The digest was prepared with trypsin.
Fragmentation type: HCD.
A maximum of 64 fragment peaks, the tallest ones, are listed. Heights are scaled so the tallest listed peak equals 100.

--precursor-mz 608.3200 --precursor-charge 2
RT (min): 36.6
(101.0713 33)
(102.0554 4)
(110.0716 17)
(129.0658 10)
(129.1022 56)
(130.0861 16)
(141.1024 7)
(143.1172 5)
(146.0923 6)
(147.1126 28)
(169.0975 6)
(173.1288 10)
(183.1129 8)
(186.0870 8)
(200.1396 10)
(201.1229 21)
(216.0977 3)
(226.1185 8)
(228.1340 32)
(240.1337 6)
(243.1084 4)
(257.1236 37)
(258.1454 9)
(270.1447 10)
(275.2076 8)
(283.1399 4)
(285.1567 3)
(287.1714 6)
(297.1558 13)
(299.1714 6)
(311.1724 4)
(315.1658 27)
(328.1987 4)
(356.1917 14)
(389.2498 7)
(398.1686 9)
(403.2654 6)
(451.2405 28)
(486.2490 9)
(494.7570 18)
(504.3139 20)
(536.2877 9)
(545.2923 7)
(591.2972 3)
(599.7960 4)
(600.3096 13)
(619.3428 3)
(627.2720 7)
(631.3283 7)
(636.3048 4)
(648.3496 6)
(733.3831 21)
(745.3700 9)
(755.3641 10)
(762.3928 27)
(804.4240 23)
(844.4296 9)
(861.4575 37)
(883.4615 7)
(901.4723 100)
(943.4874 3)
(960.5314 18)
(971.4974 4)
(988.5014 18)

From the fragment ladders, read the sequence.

Precursor m/z 608.3200, charge 2+, neutral mass 1214.625 Da.

The y-ion series, read from the C-terminus, with a start of 19.018 (water plus a proton):
y1 147.1126: +128.0948 = K
y2 275.2076: +128.0950 = K
y? 403.2654: +128.0578 = a mass that would fit Q, or A + G
y? 504.3139: +101.0485 = T
y? 619.3428: +115.0289 = D
y? 733.3831: +114.0403 = N
y? 804.4240: +71.0409 = A
y? 901.4723: +97.0483 = P
y? 988.5014: +87.0291 = S
Delta (MH+ - last y): 227.13 = a mass that would fit A + R, or L/I + N, or Q + V

Reading the b ions from the N-terminus, with a proton (1.007) as the start:
b? 228.1340: +227.1267 = a mass that would fit A + R, or L/I + N, or Q + V
b? 315.1658: +87.0318 = S

The steps fix (227.1267 Da)SPANDT(128.0578 Da)KK, where a mass stands for residues that they leave open.

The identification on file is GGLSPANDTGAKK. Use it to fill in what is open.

227.1267 Da is GGL, whose residues add up to 227.127.
128.0578 Da is GA, whose residues add up to 128.059.
The peptide's calculated mass is 1214.626 Da.

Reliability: 99%
Fragment ions:
101.07 → GA-CO internal
129.07 → GA internal
129.10 → y(1)-H2O
130.09 → y(1)-NH3
141.10 → PA-CO internal
147.11 → y(1)
169.10 → PA internal
173.13 → LS-CO internal
183.11 → LS-H2O internal
186.09 → AN internal
200.14 → a(3)
201.12 → LS internal
228.13 → b(3)
240.13 → GLS-H2O internal
258.15 → GLS internal
275.21 → y(2)
283.14 → PAN internal
287.17 → a(4)
297.16 → b(4)-H2O
315.17 → b(4)
398.17 → PAND internal
403.27 → y(4)
451.24 → y(9)^2+
494.76 → y(10)^2+
504.31 → y(5)
619.34 → y(6)
733.38 → y(7)
804.42 → y(8)
883.46 → y(9)-H2O
901.47 → y(9)
988.50 → y(10)